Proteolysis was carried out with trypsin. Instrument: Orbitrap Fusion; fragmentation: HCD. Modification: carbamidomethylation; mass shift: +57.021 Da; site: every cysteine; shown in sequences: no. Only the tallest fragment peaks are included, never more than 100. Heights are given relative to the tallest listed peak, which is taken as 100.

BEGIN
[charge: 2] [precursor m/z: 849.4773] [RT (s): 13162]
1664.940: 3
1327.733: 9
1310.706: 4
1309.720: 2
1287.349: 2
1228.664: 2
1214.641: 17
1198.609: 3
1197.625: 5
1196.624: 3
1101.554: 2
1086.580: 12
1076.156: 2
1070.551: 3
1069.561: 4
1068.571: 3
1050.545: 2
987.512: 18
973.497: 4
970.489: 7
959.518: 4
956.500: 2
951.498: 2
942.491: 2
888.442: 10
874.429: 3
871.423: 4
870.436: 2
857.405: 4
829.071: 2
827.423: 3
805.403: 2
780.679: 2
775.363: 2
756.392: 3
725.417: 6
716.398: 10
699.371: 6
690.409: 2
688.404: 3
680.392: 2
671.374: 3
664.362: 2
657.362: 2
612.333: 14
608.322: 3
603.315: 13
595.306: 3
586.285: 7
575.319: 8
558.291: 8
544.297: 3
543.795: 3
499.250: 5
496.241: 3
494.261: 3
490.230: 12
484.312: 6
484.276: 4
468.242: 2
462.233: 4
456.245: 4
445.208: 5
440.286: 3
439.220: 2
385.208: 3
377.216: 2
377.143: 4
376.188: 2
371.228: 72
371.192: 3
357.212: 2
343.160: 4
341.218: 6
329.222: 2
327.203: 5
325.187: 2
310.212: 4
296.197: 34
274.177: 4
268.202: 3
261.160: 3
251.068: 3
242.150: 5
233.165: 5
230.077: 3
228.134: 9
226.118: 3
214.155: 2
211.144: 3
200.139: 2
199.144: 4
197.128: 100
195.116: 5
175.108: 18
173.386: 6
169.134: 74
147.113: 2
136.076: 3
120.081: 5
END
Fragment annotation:
175.108  y2
274.177  y3
371.228  y4
484.312  y5
261.160  b2
376.188  b3
490.230  b4
603.315  b5
716.398  b6
888.442  b8
987.512  b9
1086.580  b10
1214.641  b11
1327.733  b12
586.285  b5-NH3
699.371  b6-NH3
756.392  b7-NH3
870.436  b8-H2O
871.423  b8-NH3
970.489  b9-NH3
1068.571  b10-H2O
1069.561  b10-NH3
1196.624  b11-H2O
1197.625  b11-NH3
1309.720  b12-H2O
1310.706  b12-NH3
233.165  a2
462.233  a4
575.319  a5
688.404  a6
959.518  a9
296.197  int PVV
310.212  int IPV
327.203  int VVQ
341.218  int NIL
343.160  int DNI
371.192  int GDVV
377.143  int FDN
385.208  int LGDV
440.286  int VVQI
456.245  int DNIL
120.081  imm(F)
Rank 1: LFDNILGDVVQIPVVG
Conf.: 50%
Also possible: LFDNILGDVVQLPVVG, 50%
These differ only by I and L, which have the same mass.
Observed mass: 1696.940 Da